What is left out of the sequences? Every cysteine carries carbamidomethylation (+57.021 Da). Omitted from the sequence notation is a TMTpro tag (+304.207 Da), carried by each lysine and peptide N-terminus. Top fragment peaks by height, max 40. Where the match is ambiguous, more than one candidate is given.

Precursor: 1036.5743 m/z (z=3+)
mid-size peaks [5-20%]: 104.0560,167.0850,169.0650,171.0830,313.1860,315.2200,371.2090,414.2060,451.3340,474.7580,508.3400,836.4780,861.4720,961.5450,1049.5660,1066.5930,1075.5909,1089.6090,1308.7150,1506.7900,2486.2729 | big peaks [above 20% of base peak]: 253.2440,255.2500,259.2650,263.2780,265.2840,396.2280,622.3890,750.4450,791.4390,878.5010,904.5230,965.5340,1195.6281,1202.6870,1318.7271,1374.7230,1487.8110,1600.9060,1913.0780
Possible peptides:
* VQQMIGQIDGLIAQLETSQQNGK (confidence 0.99)
Monoisotopic mass: 3106.6942 Da; Bond coverage: 16 of 22; Observed mass: 3106.701 Da; Residues the ladder does not order: V1-M4, D9-G10, A13-Q14, G22-K23
Ion assignments: [(313.1860, "internal IAQ"), (474.7580, "y6-NH3++"), (508.3400, "y2"), (622.3890, "y3"), (750.4450, "y4"), (791.4390, "b4"), (861.4720, "y5-NH3"), (878.5010, "y5"), (904.5230, "b5"), (961.5450, "b6"), (965.5340, "y6"), (1049.5660, "y7-NH3"), (1066.5930, "y7"), (1089.6090, "b7"), (1195.6281, "y8"), (1202.6870, "b8"), (1308.7150, "y9"), (1374.7230, "b10"), (1487.8110, "b11"), (1600.9060, "b12"), (1913.0780, "b15")]

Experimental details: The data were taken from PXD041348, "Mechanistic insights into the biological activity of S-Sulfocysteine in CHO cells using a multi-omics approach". The sample under study is from Cricetulus griseus. The sample: run type: fraction series; strain: CHO-K1 GS; material: cells; extract: tryptic peptides, high pH reversed-phase fraction; fraction: fraction 4. The protein sample was treated with trypsin for digestion. The mass spectrometer used for acquisition was timsTOF Pro.